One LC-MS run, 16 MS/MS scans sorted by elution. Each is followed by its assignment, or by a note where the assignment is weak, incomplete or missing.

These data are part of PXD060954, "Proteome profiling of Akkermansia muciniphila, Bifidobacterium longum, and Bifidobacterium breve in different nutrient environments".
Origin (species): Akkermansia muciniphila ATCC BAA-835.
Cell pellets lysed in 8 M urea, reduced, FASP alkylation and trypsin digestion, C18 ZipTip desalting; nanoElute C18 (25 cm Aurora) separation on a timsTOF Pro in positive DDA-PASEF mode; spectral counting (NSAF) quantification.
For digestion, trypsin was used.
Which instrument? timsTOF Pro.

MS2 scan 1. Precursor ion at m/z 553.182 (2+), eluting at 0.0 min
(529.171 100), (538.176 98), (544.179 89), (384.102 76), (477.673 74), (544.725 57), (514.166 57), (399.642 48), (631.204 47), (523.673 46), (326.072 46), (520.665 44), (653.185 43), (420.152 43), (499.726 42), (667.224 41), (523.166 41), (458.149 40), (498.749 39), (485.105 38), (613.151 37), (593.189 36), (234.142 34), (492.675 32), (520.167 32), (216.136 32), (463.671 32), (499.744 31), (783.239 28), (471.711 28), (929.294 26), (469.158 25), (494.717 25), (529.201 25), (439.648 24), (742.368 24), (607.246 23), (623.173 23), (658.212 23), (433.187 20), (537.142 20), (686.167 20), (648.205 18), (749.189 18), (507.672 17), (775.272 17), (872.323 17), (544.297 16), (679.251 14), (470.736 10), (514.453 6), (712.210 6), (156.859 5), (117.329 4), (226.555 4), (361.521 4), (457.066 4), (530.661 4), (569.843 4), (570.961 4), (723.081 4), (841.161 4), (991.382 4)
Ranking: unassigned

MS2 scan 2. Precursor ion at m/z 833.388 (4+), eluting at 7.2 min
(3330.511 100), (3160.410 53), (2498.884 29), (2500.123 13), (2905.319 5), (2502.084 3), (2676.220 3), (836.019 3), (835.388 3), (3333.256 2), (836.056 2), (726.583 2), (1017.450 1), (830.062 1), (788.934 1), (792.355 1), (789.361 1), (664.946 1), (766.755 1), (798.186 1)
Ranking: none found

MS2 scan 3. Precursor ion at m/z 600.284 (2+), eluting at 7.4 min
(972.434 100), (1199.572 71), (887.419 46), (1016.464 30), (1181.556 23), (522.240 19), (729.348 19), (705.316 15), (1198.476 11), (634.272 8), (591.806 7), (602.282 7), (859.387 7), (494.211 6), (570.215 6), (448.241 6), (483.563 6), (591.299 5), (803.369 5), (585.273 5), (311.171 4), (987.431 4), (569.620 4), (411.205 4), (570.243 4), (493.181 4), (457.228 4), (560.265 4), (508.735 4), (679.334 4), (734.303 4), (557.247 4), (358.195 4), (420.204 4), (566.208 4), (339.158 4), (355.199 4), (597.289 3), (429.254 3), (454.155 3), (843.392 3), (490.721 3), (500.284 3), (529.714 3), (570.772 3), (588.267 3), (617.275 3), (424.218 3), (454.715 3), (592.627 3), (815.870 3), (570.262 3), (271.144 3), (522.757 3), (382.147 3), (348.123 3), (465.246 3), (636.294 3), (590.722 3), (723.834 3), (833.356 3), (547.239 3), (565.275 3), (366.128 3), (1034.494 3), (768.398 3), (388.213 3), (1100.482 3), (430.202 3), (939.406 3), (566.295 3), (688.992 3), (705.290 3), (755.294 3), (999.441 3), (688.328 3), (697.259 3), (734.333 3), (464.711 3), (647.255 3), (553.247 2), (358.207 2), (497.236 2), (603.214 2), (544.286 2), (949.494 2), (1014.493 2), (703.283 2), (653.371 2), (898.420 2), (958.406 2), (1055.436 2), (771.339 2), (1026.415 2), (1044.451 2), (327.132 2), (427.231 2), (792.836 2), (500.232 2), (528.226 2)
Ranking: unassigned

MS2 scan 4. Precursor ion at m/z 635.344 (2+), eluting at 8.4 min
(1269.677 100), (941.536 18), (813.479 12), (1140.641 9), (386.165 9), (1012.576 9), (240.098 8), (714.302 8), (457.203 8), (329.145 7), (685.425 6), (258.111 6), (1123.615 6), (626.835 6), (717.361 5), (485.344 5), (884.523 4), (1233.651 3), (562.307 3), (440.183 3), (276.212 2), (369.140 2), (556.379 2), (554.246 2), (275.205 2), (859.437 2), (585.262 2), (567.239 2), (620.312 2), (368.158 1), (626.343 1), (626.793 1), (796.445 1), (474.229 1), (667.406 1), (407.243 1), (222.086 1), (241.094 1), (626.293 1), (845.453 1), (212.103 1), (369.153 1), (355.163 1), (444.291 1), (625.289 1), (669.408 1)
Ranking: {"EQPQEVQRKK": 0.50, "none of these": 0.50}
Peak labels:
240.098 b2-H2O+
258.111 b2+
275.205 y2+
355.163 b3+
562.307 b9++
626.343 precursor-H2O++
626.835 precursor-NH3++
1012.576 y8+
1123.615 y9-NH3+
1140.641 y9+

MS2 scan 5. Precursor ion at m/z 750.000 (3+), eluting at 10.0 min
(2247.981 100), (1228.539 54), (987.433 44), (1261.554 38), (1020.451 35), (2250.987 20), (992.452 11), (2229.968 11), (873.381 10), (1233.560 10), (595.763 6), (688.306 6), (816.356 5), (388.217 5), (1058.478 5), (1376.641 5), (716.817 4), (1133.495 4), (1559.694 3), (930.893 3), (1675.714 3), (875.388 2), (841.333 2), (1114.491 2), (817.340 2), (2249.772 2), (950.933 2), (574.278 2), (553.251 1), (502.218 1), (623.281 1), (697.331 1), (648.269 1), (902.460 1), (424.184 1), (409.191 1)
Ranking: not identified

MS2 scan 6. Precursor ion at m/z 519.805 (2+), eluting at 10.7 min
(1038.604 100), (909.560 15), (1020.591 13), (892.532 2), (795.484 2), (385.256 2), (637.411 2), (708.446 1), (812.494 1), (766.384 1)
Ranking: no reliable match

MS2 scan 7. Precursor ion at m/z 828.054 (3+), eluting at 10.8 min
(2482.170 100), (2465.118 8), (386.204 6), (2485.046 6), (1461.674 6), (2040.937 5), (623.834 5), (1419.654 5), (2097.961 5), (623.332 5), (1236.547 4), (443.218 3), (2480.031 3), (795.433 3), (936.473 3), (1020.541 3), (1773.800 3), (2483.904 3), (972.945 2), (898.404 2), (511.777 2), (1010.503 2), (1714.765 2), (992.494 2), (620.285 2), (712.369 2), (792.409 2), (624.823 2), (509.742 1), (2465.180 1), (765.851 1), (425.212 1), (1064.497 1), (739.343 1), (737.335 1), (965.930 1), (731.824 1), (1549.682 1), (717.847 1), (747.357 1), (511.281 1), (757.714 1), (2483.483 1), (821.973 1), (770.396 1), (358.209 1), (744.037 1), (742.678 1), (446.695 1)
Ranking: unknown

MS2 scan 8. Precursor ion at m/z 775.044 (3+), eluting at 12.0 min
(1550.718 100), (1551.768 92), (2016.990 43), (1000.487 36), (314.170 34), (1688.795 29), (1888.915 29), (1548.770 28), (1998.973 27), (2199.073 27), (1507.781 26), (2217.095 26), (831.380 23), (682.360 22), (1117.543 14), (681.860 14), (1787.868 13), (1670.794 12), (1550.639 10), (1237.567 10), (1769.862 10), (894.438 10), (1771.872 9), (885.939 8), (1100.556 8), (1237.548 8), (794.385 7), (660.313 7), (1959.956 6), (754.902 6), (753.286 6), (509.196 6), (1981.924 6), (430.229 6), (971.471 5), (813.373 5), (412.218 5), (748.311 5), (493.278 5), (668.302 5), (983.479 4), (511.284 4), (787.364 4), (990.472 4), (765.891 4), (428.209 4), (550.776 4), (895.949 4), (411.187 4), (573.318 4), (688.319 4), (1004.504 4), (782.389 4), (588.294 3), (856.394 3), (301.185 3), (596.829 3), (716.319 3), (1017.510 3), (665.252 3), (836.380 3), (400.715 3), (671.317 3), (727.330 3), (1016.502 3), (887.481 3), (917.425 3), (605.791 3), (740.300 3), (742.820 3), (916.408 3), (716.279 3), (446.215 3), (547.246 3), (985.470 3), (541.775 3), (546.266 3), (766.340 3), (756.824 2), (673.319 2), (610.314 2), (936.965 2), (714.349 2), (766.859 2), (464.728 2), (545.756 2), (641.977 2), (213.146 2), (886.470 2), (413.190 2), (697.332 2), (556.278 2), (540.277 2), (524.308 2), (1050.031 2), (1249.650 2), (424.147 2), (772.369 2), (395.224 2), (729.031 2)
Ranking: unassigned

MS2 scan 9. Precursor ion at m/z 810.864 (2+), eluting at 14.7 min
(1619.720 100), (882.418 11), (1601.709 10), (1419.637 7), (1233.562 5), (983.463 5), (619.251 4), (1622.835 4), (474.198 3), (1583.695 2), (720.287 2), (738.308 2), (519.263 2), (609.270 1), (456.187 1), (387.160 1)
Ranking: no confident match
Several fragments fit a peptide of similar m/z: EAWSYTPEHGWTR [z=2] - b4+ 474.198, y4+ 519.263, b6+ 738.308, y7+ 882.418, y8+ 983.463, y10+ 1233.562, y11+ 1419.637

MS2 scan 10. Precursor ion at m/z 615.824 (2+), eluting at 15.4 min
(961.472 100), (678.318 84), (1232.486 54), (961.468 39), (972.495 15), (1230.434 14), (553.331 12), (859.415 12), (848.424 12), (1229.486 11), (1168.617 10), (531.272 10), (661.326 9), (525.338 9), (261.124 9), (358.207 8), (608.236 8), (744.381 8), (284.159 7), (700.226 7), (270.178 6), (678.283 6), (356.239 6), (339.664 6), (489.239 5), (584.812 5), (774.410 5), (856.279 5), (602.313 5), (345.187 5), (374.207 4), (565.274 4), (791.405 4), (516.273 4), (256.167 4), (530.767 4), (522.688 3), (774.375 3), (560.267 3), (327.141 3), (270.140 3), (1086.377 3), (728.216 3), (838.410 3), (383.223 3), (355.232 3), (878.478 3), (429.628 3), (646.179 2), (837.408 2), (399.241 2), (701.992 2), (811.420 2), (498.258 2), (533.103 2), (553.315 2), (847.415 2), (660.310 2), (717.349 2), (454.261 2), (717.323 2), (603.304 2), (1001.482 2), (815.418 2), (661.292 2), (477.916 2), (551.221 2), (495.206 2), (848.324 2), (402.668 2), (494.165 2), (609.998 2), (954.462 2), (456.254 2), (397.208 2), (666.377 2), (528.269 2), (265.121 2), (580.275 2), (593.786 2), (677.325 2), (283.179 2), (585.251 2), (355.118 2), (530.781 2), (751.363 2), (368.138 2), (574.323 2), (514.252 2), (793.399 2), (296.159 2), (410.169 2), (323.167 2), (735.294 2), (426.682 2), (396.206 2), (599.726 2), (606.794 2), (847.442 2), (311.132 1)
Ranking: none found

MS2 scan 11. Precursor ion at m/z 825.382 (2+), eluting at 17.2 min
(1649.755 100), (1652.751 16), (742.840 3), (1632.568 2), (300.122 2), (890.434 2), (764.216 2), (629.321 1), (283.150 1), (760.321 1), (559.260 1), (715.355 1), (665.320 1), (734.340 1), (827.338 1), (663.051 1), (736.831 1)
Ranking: unassigned

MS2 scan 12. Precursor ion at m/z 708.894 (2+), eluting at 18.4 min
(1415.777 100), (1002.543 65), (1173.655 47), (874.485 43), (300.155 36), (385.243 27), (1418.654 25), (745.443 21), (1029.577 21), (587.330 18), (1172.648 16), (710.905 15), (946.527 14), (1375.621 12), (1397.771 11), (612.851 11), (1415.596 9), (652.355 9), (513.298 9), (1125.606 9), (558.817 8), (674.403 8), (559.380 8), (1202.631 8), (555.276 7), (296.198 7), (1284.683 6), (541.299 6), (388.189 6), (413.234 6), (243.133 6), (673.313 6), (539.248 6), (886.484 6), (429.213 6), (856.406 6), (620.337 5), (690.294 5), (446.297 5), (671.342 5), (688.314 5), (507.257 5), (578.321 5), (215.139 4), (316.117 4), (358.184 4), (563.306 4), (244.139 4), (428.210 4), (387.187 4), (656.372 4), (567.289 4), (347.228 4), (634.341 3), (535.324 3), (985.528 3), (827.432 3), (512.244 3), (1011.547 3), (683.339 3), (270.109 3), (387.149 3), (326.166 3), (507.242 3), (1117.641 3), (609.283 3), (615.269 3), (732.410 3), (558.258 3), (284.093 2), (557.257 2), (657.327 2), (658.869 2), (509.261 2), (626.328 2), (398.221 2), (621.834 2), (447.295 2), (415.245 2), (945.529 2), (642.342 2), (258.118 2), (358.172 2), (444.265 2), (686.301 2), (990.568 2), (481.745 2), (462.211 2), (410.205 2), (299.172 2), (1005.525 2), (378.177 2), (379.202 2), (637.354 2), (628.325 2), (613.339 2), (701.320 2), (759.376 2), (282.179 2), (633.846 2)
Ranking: unassigned
Several fragments fit a peptide of similar m/z: IEGLGAEADLVTVK [z=2] - b2+ 243.133, b3+ 300.155, y3+ 347.228, y4+ 446.297, b6+ 541.299, y5+ 559.380, y7+ 745.443, b9+ 856.406, y8+ 874.485, y9+ 945.529, y10+ 1002.543, y12+ 1172.648

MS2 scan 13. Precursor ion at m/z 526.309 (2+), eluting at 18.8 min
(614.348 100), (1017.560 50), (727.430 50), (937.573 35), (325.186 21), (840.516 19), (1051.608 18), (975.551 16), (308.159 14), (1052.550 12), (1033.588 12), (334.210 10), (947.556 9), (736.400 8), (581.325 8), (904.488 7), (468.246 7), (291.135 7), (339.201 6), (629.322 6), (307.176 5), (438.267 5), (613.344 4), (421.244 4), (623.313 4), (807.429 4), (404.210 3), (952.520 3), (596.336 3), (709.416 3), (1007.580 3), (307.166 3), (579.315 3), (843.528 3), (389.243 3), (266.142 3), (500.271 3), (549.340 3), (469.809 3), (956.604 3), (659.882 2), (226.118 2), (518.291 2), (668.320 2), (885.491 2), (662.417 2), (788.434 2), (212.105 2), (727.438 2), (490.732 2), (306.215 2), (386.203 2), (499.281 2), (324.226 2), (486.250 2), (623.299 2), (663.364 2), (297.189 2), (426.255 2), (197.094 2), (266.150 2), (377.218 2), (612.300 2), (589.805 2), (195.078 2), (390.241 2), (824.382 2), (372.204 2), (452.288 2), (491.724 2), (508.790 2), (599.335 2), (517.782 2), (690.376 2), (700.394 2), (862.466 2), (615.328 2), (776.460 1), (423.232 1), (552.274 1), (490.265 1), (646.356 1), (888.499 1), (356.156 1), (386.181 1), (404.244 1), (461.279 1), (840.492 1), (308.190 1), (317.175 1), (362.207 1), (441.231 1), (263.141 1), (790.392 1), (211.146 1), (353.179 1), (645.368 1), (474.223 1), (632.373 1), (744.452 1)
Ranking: no confident match

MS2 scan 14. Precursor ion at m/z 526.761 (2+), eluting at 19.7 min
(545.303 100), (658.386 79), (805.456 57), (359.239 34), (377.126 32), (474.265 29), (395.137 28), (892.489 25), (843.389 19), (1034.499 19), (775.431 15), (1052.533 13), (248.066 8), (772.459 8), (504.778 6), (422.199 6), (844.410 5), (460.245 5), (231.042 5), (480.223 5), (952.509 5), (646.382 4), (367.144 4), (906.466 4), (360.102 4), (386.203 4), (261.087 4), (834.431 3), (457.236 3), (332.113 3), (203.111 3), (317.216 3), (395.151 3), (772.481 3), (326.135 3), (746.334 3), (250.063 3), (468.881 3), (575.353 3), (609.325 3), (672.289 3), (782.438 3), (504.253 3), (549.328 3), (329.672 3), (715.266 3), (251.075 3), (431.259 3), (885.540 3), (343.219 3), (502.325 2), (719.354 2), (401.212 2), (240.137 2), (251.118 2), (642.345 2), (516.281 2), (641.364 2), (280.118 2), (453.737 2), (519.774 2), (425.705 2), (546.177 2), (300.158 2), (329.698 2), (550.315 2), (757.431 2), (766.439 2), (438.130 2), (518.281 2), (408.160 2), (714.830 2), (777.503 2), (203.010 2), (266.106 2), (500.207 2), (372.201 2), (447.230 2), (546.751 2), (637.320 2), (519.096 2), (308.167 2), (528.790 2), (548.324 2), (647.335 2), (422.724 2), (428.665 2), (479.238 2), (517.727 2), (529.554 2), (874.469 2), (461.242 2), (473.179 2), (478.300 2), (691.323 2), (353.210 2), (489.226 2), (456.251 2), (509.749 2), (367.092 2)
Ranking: no peptide assigned

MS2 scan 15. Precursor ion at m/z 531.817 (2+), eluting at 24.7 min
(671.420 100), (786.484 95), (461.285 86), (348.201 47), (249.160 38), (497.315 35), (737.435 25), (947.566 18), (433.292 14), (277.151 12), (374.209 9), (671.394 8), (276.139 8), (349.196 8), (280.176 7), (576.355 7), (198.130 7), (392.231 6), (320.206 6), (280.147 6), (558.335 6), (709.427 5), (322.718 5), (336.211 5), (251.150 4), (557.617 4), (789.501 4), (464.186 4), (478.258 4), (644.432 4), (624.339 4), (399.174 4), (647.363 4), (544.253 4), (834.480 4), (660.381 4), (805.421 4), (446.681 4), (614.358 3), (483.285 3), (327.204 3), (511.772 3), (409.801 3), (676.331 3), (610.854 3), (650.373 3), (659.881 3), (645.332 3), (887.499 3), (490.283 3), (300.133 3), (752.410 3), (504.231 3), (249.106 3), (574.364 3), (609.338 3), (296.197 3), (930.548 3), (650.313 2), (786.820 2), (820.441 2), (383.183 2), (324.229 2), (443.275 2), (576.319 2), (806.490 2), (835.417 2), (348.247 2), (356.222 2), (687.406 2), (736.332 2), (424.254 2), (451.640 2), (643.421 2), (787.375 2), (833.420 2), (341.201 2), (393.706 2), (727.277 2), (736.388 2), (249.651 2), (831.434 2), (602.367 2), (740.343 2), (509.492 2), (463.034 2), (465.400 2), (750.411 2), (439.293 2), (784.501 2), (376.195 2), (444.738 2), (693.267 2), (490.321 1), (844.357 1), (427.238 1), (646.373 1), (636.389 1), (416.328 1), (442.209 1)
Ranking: unknown

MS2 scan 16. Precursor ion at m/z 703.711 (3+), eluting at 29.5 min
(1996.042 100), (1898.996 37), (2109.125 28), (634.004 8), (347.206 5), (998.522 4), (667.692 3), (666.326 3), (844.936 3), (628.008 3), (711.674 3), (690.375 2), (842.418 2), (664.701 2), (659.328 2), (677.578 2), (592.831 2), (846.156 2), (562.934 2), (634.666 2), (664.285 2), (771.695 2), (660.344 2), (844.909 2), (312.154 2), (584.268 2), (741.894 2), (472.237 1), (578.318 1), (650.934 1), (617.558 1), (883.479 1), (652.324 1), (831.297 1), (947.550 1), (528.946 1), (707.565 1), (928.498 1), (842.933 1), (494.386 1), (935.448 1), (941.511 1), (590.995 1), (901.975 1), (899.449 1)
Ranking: none found